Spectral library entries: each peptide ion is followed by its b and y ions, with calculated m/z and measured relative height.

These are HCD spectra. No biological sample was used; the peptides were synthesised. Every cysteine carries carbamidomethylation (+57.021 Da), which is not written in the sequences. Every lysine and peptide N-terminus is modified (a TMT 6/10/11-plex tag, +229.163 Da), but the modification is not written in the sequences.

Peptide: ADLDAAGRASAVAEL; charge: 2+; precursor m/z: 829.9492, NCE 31
132.102 / 0.020 (y1+)
261.145 / 0.030 (y2+)
301.207 / 0.190 (b1+)
332.182 / 0.040 (y3+)
416.234 / 0.690 (b2+)
431.250 / 0.020 (y4+)
500.275 / 0.150 (b8++)
529.318 / 0.100 (b3+)
535.793 / 0.050 (b9++)
579.309 / 0.060 (b10++)
614.828 / 0.190 (b11++)
644.345 / 0.770 (b4+)
664.362 / 0.370 (b12++)
699.881 / 0.390 (b13++)
715.382 / 0.190 (b5+)
764.402 / 1.000 (b14++)
786.419 / 0.150 (b6+)
816.457 / 0.020 (y8+)
843.441 / 0.050 (b7+)
873.479 / 0.060 (y9+)
944.516 / 0.060 (y10+)
999.542 / 0.010 (b8+)
1015.553 / 0.590 (y11+)
1130.580 / 0.120 (y12+)
1228.648 / 0.030 (b11+)
1243.664 / 0.280 (y13+)
1327.717 / 0.020 (b12+)
1358.691 / 0.120 (y14+)
1398.754 / 0.020 (b13+)

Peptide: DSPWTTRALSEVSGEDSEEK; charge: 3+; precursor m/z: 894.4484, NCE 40
345.197 / 1.000 (b1+)
376.276 / 0.620 (y1+)
432.229 / 0.440 (b2+)
505.318 / 0.330 (y2+)
529.282 / 0.050 (b3+)
537.282 / 0.130 (b7++)
572.801 / 0.030 (b8++)
634.361 / 0.100 (y3+)
672.859 / 0.030 (b10++)
715.361 / 0.300 (b4+)
721.393 / 0.350 (y4+)
737.380 / 0.150 (b11++)
786.915 / 0.040 (b12++)
816.409 / 0.170 (b5+)
830.431 / 0.040 (b13++)
836.420 / 0.110 (y5+)
917.457 / 0.080 (b6+)
923.463 / 0.050 (b15++)
965.462 / 0.020 (y6+)
980.976 / 0.110 (b16++)
1022.484 / 0.070 (y7+)
1089.013 / 0.030 (b18++)
1109.516 / 0.130 (y8+)
1125.558 / 0.030 (y18++)
1153.535 / 0.020 (b19++)
1169.074 / 0.070 (y19++)
1208.584 / 0.040 (y9+)
1424.659 / 0.030 (y11+)
1473.754 / 0.040 (b11+)

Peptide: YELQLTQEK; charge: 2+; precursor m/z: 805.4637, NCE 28
376.276 / 0.930 (y1+)
393.234 / 0.590 (b1+)
505.318 / 0.380 (y2+)
522.276 / 1.000 (b2+)
633.377 / 0.380 (y3+)
635.360 / 0.550 (b3+)
734.425 / 0.740 (y4+)
763.419 / 0.760 (b4+)
847.509 / 0.550 (y5+)
876.503 / 0.580 (b5+)
975.567 / 0.360 (y6+)
977.551 / 0.200 (b6+)
1088.651 / 0.400 (y7+)
1105.609 / 0.140 (b7+)
1217.694 / 0.320 (y8+)
1234.652 / 0.290 (b8+)

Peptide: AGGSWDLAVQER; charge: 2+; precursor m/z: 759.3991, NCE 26
175.119 / 0.410 (y1+)
301.207 / 0.240 (b1+)
304.162 / 0.050 (y2+)
358.229 / 0.040 (b2+)
415.250 / 0.040 (b3+)
432.220 / 0.080 (y3+)
502.282 / 0.070 (b4+)
602.326 / 0.100 (y5+)
688.362 / 0.070 (b5+)
715.410 / 0.910 (y6+)
803.389 / 1.000 (b6+)
830.437 / 0.060 (y7+)
916.473 / 0.120 (b7+)
987.510 / 0.320 (b8+)
1016.516 / 0.050 (y8+)
1086.578 / 0.250 (b9+)
1160.569 / 0.060 (y10+)
1214.637 / 0.100 (b10+)
1217.591 / 0.240 (y11+)
1343.679 / 0.270 (b11+)

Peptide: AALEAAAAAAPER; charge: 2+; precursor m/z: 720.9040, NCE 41
175.119 / 1.000 (y1+)
301.207 / 0.850 (b1+)
304.162 / 0.020 (y2+)
372.244 / 0.950 (b2+)
401.214 / 0.410 (y3+)
472.251 / 0.200 (y4+)
485.328 / 0.510 (b3+)
543.289 / 0.150 (y5+)
614.371 / 0.770 (b4+)
685.408 / 0.820 (b5+)
756.445 / 0.810 (b6+)
898.520 / 0.410 (b8+)
956.480 / 0.310 (y10+)
969.557 / 0.200 (b9+)
1040.594 / 0.060 (b10+)
1069.564 / 0.270 (y11+)
1140.601 / 0.350 (y12+)

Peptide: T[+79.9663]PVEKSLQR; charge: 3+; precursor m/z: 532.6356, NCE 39
175.119 / 0.290 (y1+)
303.178 / 0.020 (y2+)
411.184 / 0.240 (b1+)
416.262 / 0.020 (y3+)
430.779 / 0.140 (y5++)
495.301 / 0.090 (y6++)
503.294 / 0.040 (y4+)
544.835 / 0.090 (y7++)
547.307 / 0.020 (b5++)
590.823 / 0.030 (b6++)
593.361 / 1.000 (y8++)
647.365 / 0.020 (b7++)
711.394 / 0.030 (b8++)
989.594 / 0.020 (y6+)